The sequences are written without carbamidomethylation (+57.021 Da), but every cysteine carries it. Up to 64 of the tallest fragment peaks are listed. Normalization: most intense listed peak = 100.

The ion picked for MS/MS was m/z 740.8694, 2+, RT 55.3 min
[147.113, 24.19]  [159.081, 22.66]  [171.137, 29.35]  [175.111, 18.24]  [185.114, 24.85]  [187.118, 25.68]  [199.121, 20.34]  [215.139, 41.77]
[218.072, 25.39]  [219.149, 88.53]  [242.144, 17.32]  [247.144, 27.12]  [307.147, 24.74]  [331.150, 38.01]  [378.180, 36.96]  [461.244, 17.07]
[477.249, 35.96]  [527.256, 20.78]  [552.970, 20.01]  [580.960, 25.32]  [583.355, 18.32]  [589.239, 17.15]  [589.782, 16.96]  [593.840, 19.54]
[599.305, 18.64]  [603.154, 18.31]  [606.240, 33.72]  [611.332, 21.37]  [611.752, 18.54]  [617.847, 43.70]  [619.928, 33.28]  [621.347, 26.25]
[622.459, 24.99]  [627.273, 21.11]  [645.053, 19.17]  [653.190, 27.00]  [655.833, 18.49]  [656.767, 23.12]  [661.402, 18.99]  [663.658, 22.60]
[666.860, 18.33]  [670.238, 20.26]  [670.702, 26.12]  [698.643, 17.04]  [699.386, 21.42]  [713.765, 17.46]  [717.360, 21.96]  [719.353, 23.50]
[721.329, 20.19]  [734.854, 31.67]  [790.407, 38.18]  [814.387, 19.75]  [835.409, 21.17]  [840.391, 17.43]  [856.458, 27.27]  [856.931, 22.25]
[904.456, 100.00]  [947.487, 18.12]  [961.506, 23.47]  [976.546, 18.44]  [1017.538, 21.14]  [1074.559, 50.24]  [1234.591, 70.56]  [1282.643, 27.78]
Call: FVCGLNALEVACK
Certainty: secure
Mods: only the fixed ones; Elemental formula: C64H105N17O19S2; Share of listed intensity explained: 30%; Cleavages seen: 9 of 12; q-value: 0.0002; Organism: Toxoplasma gondii; Order taken from the database: F1-V2, A7-E9
Annotated peaks: 904.456 y8; 219.149 a2; 1234.591 y11; 1074.559 y10; 790.407 y7; 378.180 y3; 477.249 y4; 247.144 b2; 307.147 y2; 147.113 y1; 1017.538 y9

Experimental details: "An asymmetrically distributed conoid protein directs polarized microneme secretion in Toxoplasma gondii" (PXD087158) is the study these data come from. Biological source: Toxoplasma gondii ME49. Recorded for this sample: extract: streptavidin enrichment of biotinylated proteins, in-gel tryptic digest. Proteins were subjected to digestion with trypsin.